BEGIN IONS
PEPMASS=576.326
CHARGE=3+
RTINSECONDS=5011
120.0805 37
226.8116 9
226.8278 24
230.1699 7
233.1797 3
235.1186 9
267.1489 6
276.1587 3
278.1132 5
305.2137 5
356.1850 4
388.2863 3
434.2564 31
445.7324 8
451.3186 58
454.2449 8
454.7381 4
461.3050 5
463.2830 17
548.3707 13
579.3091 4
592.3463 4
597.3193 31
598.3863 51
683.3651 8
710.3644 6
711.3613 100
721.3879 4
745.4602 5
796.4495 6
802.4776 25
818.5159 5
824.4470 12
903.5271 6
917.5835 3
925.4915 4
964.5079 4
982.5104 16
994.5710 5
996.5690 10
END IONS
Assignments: immonium F (120.0805), int. YN (278.1132), cleaved tag (305.2137), b1 (434.2564), y1 (451.3186), b2-18 (579.3091), b2 (597.3193), y2 (598.3863), a3 (683.3651), b3 (711.3613), y3 (745.4602), a4 (796.4495), y4 (802.4776), b4 (824.4470), y5 (903.5271), b5 (925.4915), b6-18 (964.5079), b6 (982.5104)
Likeliest peptide: [TMTpro]-EYNLTGFFK[TMTpro]
Confidence: almost certain
Modifications: a TMTpro tag on the N-terminus and a TMTpro tag on K9; Chemical formula: C70[13C]14H125N13[15N]4O21; Share of listed intensity explained: 72%; Cleavages seen: 8 of 8; Source protein: Hydroxymethylbilane synthase (hemC, Q6MHU0); Observed mass: 1725.956 Da

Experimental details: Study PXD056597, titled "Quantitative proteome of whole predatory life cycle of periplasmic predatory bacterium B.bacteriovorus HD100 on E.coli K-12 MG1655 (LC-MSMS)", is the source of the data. The sample is from Bdellovibrio bacteriovorus HD100. Recorded for this sample: strain: HD100 and K-12 MG1655; material: cell pellet; genotype: wild type; medium: Ca/HEPES buffer. The peptides result from digestion with trypsin. The peptides were measured on Orbitrap Fusion Lumos.